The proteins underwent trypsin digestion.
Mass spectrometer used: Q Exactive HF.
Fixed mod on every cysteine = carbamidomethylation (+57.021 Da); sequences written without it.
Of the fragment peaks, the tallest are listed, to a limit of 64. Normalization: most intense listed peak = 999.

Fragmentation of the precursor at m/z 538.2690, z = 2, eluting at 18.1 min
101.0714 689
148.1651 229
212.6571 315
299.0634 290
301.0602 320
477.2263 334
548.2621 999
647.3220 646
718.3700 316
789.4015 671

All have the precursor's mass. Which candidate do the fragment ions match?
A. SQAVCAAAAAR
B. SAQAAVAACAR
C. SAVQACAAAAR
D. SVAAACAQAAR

B; SAQAAVAACAR.

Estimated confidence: very high
Assigned peaks: {"101.0714": "immonium Q", "477.2263": "y4", "548.2621": "y5", "647.3220": "y6", "718.3700": "y7", "789.4015": "y8"}